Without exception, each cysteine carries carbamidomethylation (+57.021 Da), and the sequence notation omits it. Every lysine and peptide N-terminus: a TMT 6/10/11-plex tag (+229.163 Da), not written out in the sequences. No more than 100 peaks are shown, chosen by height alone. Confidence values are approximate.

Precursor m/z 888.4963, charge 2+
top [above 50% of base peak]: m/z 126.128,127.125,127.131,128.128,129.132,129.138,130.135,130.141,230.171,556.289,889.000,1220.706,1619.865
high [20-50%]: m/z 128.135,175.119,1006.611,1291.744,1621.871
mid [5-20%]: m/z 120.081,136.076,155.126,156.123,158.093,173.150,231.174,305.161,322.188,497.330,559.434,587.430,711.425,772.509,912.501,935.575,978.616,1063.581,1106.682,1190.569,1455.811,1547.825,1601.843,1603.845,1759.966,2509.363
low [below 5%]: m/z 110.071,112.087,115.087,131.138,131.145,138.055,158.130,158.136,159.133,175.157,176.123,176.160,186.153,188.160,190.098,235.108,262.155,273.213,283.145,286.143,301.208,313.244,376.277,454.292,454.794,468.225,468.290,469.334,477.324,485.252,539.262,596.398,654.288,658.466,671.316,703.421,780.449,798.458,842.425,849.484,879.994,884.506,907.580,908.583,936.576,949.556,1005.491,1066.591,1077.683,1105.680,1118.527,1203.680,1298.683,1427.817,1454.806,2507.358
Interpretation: KANYAVDAYFR (very high)
Formula: C77[13C]8H128N18[15N]2O21; Monoisotopic mass: 1774.9772 Da; Precursor neutral mass: 1774.978 Da; Residues the ladder does not order: none
Annotation: 112.087 = immonium R-NH3 | 120.081 = immonium F | 126.128 = tag reporter | 127.125 = tag reporter | 127.131 = tag reporter | 128.128 = tag reporter | 128.135 = tag reporter | 129.132 = tag reporter | 129.138 = tag reporter | 130.135 = tag reporter | 130.141 = tag reporter | 131.138 = tag reporter | 131.145 = tag reporter | 136.076 = immonium Y | 158.093 = y1-NH3 | 175.119 = y1 | 176.123 = y1 iso1 | 230.171 = whole tag | 231.174 = whole tag iso1 | 235.108 = YA internal | 305.161 = y2-NH3 | 322.188 = y2 | 468.225 = y3-NH3 | 485.252 = y3 | 539.262 = y4-NH3 | 556.289 = y4 | 559.434 = a1 | 587.430 = b1 | 654.288 = y5-NH3 | 658.466 = b2 | 671.316 = y5 | 772.509 = b3 | 907.580 = a4 | 935.575 = b4 | 936.576 = b4 iso1 | 978.616 = a5 | 1006.611 = b5 | 1077.683 = a6 | 1105.680 = b6 | 1118.527 = y9 | 1203.680 = b7-NH3 | 1220.706 = b7 | 1291.744 = b8 | 1454.806 = b9 | 1455.811 = b9 iso1

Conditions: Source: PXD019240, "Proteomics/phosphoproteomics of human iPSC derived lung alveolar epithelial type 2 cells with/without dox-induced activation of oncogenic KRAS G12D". The sample analysed here came from Homo sapiens. The sample: strain: iPSC line with NKX2-1 GFP and SFTPC tdTomato reporters; material: iPSC-derived alveolar epithelial type 2 cells; genotype: doxycycline-inducible KRAS G12D in AAVS1; extract: whole proteome; tmt mix: doxycycline vs vehicle. For digestion, trypsin was used. Instrument | Q Exactive HF-X. The software merged each recognised isotope cluster into one peak at charge 1.